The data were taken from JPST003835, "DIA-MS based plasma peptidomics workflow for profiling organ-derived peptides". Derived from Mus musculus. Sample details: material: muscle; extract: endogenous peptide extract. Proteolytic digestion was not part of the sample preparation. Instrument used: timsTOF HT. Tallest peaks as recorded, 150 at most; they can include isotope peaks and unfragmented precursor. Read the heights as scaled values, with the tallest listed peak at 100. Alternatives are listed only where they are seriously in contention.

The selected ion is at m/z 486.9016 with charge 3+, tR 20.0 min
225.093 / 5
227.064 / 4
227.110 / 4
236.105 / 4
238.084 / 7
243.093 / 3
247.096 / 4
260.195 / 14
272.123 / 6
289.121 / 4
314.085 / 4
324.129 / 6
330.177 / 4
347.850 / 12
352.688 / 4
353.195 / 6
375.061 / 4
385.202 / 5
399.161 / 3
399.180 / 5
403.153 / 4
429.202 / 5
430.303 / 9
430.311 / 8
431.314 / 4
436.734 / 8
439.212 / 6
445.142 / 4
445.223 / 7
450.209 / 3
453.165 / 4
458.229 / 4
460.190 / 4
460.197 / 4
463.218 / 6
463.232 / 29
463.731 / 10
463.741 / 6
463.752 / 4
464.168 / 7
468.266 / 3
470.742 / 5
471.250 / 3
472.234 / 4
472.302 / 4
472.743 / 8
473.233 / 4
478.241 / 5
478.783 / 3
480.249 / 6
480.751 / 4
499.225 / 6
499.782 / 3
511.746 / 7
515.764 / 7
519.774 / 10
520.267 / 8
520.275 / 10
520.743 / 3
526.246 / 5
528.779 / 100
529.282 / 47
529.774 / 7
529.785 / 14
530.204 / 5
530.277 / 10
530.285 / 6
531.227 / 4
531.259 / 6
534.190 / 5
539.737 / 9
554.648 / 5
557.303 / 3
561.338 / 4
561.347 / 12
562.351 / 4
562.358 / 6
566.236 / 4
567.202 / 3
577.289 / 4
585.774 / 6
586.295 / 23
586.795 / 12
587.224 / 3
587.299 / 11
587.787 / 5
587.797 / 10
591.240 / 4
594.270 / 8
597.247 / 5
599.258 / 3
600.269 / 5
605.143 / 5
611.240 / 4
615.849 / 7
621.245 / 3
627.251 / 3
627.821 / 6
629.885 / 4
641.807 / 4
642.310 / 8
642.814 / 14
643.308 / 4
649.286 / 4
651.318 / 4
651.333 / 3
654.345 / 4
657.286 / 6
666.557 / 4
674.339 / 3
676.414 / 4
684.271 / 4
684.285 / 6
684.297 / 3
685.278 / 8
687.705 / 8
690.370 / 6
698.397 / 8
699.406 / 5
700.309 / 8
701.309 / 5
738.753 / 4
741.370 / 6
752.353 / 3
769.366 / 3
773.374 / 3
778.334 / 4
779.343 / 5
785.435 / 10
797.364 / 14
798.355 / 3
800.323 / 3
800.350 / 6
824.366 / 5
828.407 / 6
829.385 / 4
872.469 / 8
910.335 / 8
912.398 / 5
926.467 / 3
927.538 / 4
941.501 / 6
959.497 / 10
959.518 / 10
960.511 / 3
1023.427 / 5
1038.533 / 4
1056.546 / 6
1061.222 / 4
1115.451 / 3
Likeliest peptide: SAEDPSSSHMGIKI
Probability correct: 99%
Also possible: none close
Chemical formula: C60H99N17O23S
Calculated mass: 1457.6820 Da
Precursor mass error: +0.6 ppm
Share of listed intensity explained: 40%
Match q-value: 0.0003
Protein's organism: Mus musculus
Ion assignments: 260.195 [y2], 272.123 [internal PSS], 399.161 [internal SSSH], 403.153 [b4], 430.303 [y4], 436.734 [y8^2+], 439.212 [internal HMGI], 471.250 [y9-H2O^2+], 480.249 [y9^2+], 480.751 [y9^2+ M+1], 519.774 [y10-H2O^2+], 520.267 [y10-NH3^2+], 520.275 [y10-H2O^2+ M+1], 528.779 [y10^2+], 529.282 [y10^2+ M+1], 529.785 [y10^2+ M+2], 530.285 [y10^2+ M+3], 561.347 [y5], 562.351 [y5 M+1], 577.289 [y11-H2O^2+], 586.295 [y11^2+], 586.795 [y11^2+ M+1], 587.224 [b6], 587.299 [y11^2+ M+2], 587.797 [y11^2+ M+3], 591.240 [b12-H2O^2+], 627.251 [internal PSSSHM], 641.807 [y12-H2O^2+], 642.310 [y12-NH3^2+], 698.397 [y6], 699.406 [y6 M+1], 785.435 [y7], 872.469 [y8], 941.501 [y9-H2O], 959.497 [y9], 1038.533 [y10-H2O], 1056.546 [y10]